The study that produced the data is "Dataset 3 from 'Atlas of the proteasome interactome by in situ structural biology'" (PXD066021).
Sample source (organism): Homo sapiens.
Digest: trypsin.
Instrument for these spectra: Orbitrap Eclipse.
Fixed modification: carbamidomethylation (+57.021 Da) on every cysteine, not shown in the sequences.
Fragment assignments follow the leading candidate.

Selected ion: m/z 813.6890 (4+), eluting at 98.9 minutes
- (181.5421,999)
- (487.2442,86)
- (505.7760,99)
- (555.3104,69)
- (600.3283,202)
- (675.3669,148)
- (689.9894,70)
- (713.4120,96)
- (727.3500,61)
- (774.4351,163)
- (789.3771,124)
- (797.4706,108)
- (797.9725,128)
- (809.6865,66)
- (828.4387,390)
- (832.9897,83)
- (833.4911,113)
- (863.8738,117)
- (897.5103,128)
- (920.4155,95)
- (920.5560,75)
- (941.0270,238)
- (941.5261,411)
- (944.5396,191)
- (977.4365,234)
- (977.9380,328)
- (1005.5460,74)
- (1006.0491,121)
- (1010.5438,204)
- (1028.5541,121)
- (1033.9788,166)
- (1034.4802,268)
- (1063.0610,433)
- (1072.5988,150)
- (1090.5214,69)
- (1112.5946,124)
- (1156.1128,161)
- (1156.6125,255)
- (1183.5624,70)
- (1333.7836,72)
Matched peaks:
* 487.2442 = b4+
* 505.7760 = b9-H2O++
* 555.3104 = b10-H2O++
* 600.3283 = b5+
* 713.4120 = b6+
* 797.4706 = y14++
* 797.9725 = y14++ M+1
* 828.4387 = b7+
* 832.9897 = y15++
* 833.4911 = y15++ M+1
* 897.5103 = y16++
* 920.5560 = y8+
* 941.0270 = y17++
* 941.5261 = b8+
* 1005.5460 = y18++
* 1006.0491 = y18++ M+1
* 1010.5438 = b9-H2O+
* 1028.5541 = b9+
* 1063.0610 = y19++
* 1112.5946 = y20++
* 1156.1128 = y21++
* 1156.6125 = y21++ M+1
* 1333.7836 = y12+
Matches: {"RMAQLLDLSVDESEAFLSNLVVNKTIFAK": "99%"}
Mods: none
Formula: C145H239N37O45S
Error: -0.1 ppm
Intensity explained: 53%
Bonds covered: 14 of 28
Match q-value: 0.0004
Protein match: 26S proteasome non-ATPase regulatory subunit 12 (PSMD12, O00232)
Neutral mass: 3250.727 Da